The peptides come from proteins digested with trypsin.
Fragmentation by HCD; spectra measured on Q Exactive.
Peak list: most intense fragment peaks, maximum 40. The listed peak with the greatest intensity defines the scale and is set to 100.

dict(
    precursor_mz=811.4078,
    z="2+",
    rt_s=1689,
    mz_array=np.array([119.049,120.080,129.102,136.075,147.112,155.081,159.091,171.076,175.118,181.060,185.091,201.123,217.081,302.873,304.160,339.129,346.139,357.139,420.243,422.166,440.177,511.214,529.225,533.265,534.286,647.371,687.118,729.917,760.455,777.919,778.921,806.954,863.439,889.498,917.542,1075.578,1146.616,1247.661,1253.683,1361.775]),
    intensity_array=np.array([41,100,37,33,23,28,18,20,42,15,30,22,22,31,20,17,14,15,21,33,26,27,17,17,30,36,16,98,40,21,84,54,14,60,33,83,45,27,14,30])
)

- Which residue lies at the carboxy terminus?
  K (lysine).

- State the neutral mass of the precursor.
  1620.801 Da, obtained as 2 × (m/z − 1.00728).

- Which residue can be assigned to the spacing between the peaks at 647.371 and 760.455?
  Spacing 113.084 -> leucine or isoleucine (L/I), residue mass 113.084.

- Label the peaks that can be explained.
  147.11 y1+ +K, 420.24 y4+ +SSV, 534.29 y5+ +N, 647.37 y6+ +I, 760.46 y7+ +L, 889.50 y8+ +Q(+0.98), 1075.58 y9+ +W, 1146.62 y10+ +A, 1247.66 y11+ +T, 217.08 b2+ +ES, 129.10 y1-H2O+, 357.14 b4-H2O+, 529.23 b6-H2O+, 159.09 imm W

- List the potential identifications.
  ESGTTAWQ(+0.98)LINSSVK (confidence 99%)

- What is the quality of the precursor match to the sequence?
  The error is +0.9 ppm, given a calculated m/z of 811.4070.

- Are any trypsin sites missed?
  No missed sites.